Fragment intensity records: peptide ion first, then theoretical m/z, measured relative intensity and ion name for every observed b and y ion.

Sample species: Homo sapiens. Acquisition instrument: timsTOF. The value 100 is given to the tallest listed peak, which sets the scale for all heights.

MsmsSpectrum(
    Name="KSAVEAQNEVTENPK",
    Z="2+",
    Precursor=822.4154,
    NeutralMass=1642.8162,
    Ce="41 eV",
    mzs=[358.208,386.240,487.251,515.282,588.299,687.367,714.378,816.410,828.421,1258.591,1357.659,1400.665],
    intensities=[57,35,22,50,44,29,36,13,34,100,39,34],
    ion=["y3","b4","y4","b5","y5","y6","b7","y7","b8","y11","y12","b13"]
)

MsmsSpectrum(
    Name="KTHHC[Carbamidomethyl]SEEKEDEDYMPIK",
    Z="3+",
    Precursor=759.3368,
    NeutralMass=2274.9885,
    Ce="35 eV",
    mzs=[357.250,488.290,569.259,633.780,651.353,766.380,886.871,895.423,955.401,1009.416,1065.449],
    intensities=[43,36,100,31,74,39,65,33,14,44,44],
    ion=["y3","y4","b9++","b10++","y5","y6","y14++","y7","y15++","b8","b17++"]
)

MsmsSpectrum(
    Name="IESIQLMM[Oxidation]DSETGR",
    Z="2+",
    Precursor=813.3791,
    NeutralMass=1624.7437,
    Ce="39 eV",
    mzs=[243.134,330.166,333.188,443.250,462.231,549.263,571.309,664.290,684.393,811.325,815.433,942.366,1055.450,1077.495,1183.508,1512.667],
    intensities=[45,56,39,32,21,56,54,35,63,47,100,16,37,49,10,32],
    ion=["b2","b3","y3","b4","y4","y5","b5","y6","b6","y7","b7","y8","y9","b9","y10","y13"]
)

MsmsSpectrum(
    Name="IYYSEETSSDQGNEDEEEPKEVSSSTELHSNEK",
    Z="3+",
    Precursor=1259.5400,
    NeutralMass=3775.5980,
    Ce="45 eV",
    mzs=[277.155,440.218,527.250,656.293,723.839,727.373,836.413,856.416,1175.474,1218.560,1230.496,1280.030,1360.554],
    intensities=[54,21,42,45,63,58,100,30,32,24,29,50,85],
    ion=["b2","b3","b4","b5","y13++","y6","y15++","y7","b10","y11","b21++","b22++","b12"]
)

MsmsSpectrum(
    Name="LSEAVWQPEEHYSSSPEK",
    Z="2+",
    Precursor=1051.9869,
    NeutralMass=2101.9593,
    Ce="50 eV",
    mzs=[373.208,500.271,634.304,797.368,814.409,934.427,1289.564],
    intensities=[74,57,68,19,49,100,33],
    ion=["y3","b5","y6","y7","b7","y8","y11"]
)

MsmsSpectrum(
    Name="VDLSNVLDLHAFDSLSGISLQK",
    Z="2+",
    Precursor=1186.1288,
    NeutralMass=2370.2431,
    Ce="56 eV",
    mzs=[475.287,856.441,1177.621,1324.690,1515.817],
    intensities=[75,100,38,78,57],
    ion=["y4","b8","b11","b12","y14"]
)

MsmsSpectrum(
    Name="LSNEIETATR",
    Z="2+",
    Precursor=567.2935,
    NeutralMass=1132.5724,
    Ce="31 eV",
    mzs=[315.166,444.209,448.251,577.294,686.336,690.378,819.421,933.464,1020.496],
    intensities=[40,15,63,100,35,65,35,10,33],
    ion=["b3","b4","y4","y5","b6","y6","y7","y8","y9"]
)

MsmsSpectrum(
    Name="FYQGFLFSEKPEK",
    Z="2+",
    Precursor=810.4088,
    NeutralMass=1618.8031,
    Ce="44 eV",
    mzs=[276.155,311.139,373.208,439.198,496.219,501.303,630.346,643.287,717.378,756.372,864.446,977.530,990.472,1124.599,1181.620,1247.609,1309.679,1473.705],
    intensities=[18,47,100,36,54,41,24,8,55,13,49,44,9,5,33,2,10,10],
    ion=["y2","b2","y3","b3","b4","y4","y5","b5","y6","b6","y7","y8","b8","y9","y10","b10","y11","b12"]
)

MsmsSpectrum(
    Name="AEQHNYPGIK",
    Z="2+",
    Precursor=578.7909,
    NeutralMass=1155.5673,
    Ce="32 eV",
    mzs=[260.197,317.218,414.271,466.204,577.334,580.247,691.377,743.311,828.436,897.385,956.495,1010.469],
    intensities=[88,70,83,51,100,45,22,55,35,43,34,67],
    ion=["y2","y3","y4","b4","y5","b5","y6","b6","y7","b8","y8","b9"]
)

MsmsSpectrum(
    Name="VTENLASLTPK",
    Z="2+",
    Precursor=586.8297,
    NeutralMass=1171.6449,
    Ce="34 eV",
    mzs=[345.213,444.209,545.329,616.366,628.330,729.451,843.493,972.536,1073.584],
    intensities=[100,67,78,76,63,26,68,30,48],
    ion=["y3","b4","y5","y6","b6","y7","y8","y9","y10"]
)

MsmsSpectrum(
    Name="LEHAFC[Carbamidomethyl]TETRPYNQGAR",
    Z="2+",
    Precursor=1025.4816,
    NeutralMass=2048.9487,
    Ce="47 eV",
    mzs=[451.230,758.329,805.395,859.377,1245.568],
    intensities=[100,8,97,20,56],
    ion=["b4","b6","y7","b7","b10"]
)

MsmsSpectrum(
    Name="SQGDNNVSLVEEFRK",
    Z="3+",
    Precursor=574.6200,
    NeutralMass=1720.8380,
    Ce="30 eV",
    mzs=[216.098,388.146,450.282,460.764,553.814,579.325,616.232,667.857,708.367,753.881,802.333,807.436,920.520,1007.552,1106.620],
    intensities=[93,64,58,94,90,48,54,100,57,78,47,33,22,75,35],
    ion=["b2","b4","y3","y7++","y9++","y4","b6","y11++","y5","y13++","b8","y6","y7","y8","y9"]
)

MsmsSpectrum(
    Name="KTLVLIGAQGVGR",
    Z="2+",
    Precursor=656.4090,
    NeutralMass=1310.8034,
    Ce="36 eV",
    mzs=[230.150,343.234,388.230,442.302,516.289,555.386,587.326,644.347,668.471,757.432,796.529,870.516,969.584,981.609,1082.668,1183.716],
    intensities=[9,17,22,17,7,25,9,100,14,52,2,57,29,9,7,15],
    ion=["b2","b3","y4","b4","y5","b5","y6","y7","b6","y8","b8","y9","y10","b10","y11","y12"]
)

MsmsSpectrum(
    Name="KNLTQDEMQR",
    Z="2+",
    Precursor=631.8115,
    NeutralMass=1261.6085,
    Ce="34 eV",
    mzs=[303.178,356.229,434.218,563.261,585.336,678.288,700.362,806.346,907.394,960.445,1020.478,1088.504,1134.521],
    intensities=[17,29,100,36,31,26,56,60,99,30,36,37,48],
    ion=["y2","b3","y3","y4","b5","y5","b6","y6","y7","b8","y8","b9","y9"]
)